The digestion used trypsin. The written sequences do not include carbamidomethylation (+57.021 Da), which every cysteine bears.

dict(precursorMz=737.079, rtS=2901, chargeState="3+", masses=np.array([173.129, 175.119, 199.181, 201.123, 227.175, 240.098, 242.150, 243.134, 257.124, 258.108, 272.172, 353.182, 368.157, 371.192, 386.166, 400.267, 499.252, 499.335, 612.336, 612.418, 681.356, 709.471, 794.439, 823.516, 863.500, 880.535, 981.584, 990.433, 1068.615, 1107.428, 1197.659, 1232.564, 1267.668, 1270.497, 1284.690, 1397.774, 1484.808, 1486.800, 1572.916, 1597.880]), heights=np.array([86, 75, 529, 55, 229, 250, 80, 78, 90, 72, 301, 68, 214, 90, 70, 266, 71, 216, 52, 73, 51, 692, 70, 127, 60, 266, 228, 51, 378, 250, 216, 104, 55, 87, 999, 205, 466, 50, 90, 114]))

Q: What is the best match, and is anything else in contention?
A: ILEQQLSISESTGNPIVKPR
ID confidence: secure

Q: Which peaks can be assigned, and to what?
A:
internal LS-CO: 173.129
y1: 175.119
a2: 199.181
internal LS: 201.123
b2: 227.175
internal EQ-H2O: 240.098
internal QL: 242.150
internal LE: 243.134
internal QQ: 257.124
internal EQ: 258.108
y2: 272.172
internal LEQ-H2O: 353.182
internal EQQ-H2O: 368.157
internal LEQ: 371.192
internal EQQ: 386.166
y3: 400.267
internal LEQQ: 499.252
y4: 499.335
b5: 612.336
y5: 612.418
y6: 709.471
b7-H2O: 794.439
y7: 823.516
y8: 880.535
y9: 981.584
y10: 1068.615
y11: 1197.659
y12-NH3: 1267.668
y12: 1284.690
y13: 1397.774
y14: 1484.808
y15: 1597.880